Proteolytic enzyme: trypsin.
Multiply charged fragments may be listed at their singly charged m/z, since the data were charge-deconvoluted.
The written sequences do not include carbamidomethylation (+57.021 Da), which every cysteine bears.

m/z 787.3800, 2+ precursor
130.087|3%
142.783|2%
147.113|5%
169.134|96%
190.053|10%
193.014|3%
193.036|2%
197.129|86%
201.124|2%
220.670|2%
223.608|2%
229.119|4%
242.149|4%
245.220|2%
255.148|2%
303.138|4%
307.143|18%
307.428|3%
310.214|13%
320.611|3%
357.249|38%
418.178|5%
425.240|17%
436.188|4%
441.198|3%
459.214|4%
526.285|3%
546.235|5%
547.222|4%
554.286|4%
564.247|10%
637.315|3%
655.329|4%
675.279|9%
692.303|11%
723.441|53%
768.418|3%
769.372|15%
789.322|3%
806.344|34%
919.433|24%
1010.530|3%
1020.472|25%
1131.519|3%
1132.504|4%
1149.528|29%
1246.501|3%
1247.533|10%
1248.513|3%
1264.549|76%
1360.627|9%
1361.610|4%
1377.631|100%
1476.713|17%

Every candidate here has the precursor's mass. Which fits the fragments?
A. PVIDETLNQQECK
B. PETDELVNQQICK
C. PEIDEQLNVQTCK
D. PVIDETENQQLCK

Which one? A, PVIDETLNQQECK.

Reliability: secure, 99%
Assigned peaks: {"130.087": "y1-NH3", "147.113": "y1", "169.134": "a2", "197.129": "b2", "201.124": "int. ID-CO", "229.119": "int. ID", "307.143": "y2", "310.214": "b3", "418.178": "y3-H2O", "425.240": "b4", "436.188": "y3", "526.285": "a5", "546.235": "y4-H2O", "547.222": "y4-NH3", "554.286": "b5", "564.247": "y4", "637.315": "b6-H2O", "655.329": "b6", "675.279": "y5-NH3", "692.303": "y5", "768.418": "b7", "789.322": "y6-NH3", "806.344": "y6", "919.433": "y7", "1010.530": "b9", "1020.472": "y8", "1131.519": "y9-H2O", "1132.504": "y9-NH3", "1149.528": "y9", "1247.533": "y10-NH3", "1264.549": "y10", "1360.627": "y11-NH3", "1377.631": "y11", "1476.713": "y12"}